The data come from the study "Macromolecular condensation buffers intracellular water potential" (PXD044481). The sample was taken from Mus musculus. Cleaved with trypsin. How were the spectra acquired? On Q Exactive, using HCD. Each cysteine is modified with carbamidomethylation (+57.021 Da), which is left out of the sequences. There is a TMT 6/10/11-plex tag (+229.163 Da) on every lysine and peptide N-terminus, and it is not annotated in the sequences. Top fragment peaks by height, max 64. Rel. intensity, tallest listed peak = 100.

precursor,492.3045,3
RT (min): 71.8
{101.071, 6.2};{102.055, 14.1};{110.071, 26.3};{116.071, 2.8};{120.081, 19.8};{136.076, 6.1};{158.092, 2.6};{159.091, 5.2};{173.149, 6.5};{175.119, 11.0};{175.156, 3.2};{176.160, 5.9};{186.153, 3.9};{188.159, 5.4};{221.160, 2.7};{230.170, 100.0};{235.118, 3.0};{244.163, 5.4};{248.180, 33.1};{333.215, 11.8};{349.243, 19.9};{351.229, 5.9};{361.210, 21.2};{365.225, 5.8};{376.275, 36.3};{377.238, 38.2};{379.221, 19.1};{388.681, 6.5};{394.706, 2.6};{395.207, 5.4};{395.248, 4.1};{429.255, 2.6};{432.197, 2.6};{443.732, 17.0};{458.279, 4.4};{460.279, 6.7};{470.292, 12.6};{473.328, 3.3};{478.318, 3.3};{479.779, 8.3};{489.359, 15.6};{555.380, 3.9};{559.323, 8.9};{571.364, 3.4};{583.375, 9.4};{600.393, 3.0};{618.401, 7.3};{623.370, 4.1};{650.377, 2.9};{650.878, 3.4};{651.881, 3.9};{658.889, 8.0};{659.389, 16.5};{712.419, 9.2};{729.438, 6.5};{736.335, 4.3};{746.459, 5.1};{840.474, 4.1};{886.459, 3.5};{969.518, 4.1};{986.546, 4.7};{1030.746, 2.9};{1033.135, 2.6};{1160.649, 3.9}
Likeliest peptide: TRLEQELK (99%)
Modified residues: only the fixed ones
Monoisotopic mass: 1473.8921 Da
Precursor error: -0.3 ppm
Matched intensity: 39%
Protein's organism: Mus musculus
Neutral mass: 1473.892 Da
Order not shown by the fragments: T1-R2, L3-E4
Peak assignments: Imm-Q 101.071 | Imm-E 102.055 | cleaved tag 230.170 | b2^2 244.163 | b4^2 365.225 | y1 376.275 | b5^2 429.255 | b2-17 470.292 | y2 489.359 | b3-17 583.375 | y3-18 600.393 | y3 618.401 | b4-17 712.419 | b4 729.438 | y4 746.459 | b5-17 840.474 | b6-17 969.518 | b6 986.546